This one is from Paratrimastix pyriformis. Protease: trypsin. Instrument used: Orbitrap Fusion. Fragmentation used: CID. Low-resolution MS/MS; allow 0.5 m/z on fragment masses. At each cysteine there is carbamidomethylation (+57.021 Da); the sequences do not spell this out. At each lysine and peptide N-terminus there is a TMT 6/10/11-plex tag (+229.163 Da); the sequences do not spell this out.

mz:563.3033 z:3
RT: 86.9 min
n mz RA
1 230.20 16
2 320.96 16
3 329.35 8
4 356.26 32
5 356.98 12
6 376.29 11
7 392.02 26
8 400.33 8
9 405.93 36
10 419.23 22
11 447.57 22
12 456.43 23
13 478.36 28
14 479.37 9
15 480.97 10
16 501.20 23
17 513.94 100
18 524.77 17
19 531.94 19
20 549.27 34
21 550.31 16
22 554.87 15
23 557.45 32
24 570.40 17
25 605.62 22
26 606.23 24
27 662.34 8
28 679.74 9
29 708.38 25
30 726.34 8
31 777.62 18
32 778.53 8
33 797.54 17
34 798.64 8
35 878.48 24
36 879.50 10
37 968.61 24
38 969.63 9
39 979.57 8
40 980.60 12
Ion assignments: 320.96 b4++; 356.26 b5++; 405.93 b6++; 456.43 b7++; 478.36 y4; 479.37 y4 isotope; 513.94 b8++; 524.77 y10++; 549.27 y5; 550.31 y5 isotope; 557.45 precursor-H2O+++; 570.40 b9++; 606.23 b10++; 662.34 y6; 679.74 b11++; 777.62 y7; 778.53 y7 isotope; 878.48 y8; 879.50 y8 isotope
Possible peptides:
1) GHTDAVTDLAFVGR: 99%
PTMs: only the fixed ones; Theoretical neutral mass: 1686.8892 Da; Mass error: -0.7 ppm; Matched intensity: 59%; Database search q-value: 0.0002; Protein match: U3 small nucleolar RNA-associated protein 12 (PAPYR_6107, A0ABQ8UIC0); Protein positions: 160-173; Neutral mass: 1686.888 Da; Order not fixed by the main ion series: G1-D4, V12-R14